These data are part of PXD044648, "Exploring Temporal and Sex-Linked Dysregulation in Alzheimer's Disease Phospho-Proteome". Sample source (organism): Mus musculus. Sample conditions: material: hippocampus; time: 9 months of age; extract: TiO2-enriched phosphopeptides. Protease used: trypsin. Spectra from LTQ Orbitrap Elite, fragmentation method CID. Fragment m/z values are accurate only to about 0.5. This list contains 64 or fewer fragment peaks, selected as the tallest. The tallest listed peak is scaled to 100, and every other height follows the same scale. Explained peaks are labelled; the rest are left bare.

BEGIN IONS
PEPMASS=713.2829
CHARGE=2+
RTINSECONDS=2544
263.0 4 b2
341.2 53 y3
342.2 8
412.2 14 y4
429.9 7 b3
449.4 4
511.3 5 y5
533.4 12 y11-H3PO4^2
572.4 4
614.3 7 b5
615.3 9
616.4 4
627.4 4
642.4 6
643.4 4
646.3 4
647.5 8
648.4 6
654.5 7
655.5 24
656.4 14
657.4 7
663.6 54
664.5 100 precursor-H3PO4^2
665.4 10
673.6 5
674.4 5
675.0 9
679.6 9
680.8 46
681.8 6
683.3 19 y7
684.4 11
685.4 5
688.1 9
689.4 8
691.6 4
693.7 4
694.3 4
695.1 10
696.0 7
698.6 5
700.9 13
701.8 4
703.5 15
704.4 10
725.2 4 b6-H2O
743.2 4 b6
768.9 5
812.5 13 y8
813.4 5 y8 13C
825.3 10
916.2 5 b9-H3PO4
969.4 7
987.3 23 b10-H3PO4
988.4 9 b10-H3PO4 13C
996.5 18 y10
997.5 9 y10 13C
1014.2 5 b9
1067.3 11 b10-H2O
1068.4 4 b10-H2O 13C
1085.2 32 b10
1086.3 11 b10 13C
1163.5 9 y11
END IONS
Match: DM[Oxidation]S[Phospho]PSEGDVAPPK (0.99)
Calculated monoisotopic mass: 1424.5531 Da
Precursor mass error: -1.3 ppm
Share of listed intensity explained: 50%
Bonds covered: 7 of 12
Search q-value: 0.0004
Order not shown by the fragments: D1-M2, P4-S5, G7-D8, P11-K13